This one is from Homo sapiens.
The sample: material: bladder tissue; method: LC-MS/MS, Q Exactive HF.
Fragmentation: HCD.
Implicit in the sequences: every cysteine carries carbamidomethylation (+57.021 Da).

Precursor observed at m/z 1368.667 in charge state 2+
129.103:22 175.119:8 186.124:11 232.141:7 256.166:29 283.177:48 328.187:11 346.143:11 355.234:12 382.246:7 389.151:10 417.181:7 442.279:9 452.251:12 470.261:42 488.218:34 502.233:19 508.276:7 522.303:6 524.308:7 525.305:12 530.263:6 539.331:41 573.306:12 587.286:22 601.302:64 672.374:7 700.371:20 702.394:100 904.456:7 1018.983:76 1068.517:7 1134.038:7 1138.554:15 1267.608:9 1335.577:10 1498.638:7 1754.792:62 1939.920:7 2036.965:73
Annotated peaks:
175.119 y1
232.141 y2
442.279 y4
539.331 y5
702.394 y6
904.456 y8
1138.554 y10
1267.608 y11
1754.792 y15
1939.920 y17
2036.965 y18
1018.983 y18²⁺
1068.517 y19²⁺
1134.038 y20²⁺
256.166 b3
355.234 b4
470.261 b5
601.302 b6
700.371 b7
522.303 y5-NH3
452.251 b5-H2O
573.306 a6
672.374 a7
186.124 int. GK
283.177 int. PGK
328.187 int. IVD
346.143 int. VDM
382.246 int. VPGK
389.151 int. CVE
Candidates, best first:
  AAIVDMVPGKPMCVESFSDYPPLGR (firm)
Formula: C121H190N30O36S3
Explained intensity: 83%
Measured neutral mass: 2735.319 Da